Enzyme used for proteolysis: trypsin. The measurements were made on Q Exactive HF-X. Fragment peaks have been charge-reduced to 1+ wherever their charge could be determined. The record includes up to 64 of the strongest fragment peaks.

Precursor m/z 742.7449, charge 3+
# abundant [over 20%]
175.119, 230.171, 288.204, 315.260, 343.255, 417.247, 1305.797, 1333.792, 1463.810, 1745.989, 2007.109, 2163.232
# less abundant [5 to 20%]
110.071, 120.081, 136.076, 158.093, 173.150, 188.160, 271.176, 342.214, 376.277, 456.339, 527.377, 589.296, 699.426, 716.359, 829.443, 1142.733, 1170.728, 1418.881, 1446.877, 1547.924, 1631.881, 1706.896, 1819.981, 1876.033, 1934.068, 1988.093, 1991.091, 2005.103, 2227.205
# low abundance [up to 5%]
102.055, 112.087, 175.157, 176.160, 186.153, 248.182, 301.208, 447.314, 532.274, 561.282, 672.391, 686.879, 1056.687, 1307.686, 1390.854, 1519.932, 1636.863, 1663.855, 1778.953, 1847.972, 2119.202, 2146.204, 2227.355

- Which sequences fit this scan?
  (+229.16)-ILAGDK(+229.16)NYITM(+15.99)DELR 0.99

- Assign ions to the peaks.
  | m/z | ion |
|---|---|
| 102.055 | immonium E |
| 112.087 | immonium R-NH3 |
| 136.076 | immonium Y |
| 158.093 | y1-NH3 |
| 175.119 | y1 |
| 230.171 | whole tag |
| 271.176 | y2-NH3 |
| 288.204 | y2 |
| 315.260 | a1 |
| 343.255 | b1 |
| 417.247 | y3 |
| 456.339 | b2 |
| 527.377 | b3 |
| 532.274 | y4 |
| 699.426 | b5 |
| 716.359 | y6-CH4SO |
| 829.443 | y7-CH4SO |
| 1056.687 | b6 |
| 1142.733 | a7 |
| 1170.728 | b7 |
| 1305.797 | a8 |
| 1333.792 | b8 |
| 1418.881 | a9 |
| 1446.877 | b9 |
| 1463.810 | y10-CH4SO |
| 1519.932 | a10 |
| 1547.924 | b10 |
| 1706.896 | y13-CH4SO |
| 1745.989 | b12-CH4SO |
| 1819.981 | y14-CH4SO |

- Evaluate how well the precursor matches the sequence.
  The calculated m/z equals 742.7450; accordingly, the error equals -0.1 ppm.

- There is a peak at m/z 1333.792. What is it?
  Ion b8 is the peak at m/z 1333.792: the first 8 residues (ILAGDKNY), charge 1+.

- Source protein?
  Alpha-actinin-1 (ACTN1, P12814), residues 835 to 849.

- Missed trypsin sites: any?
  1, located after K6.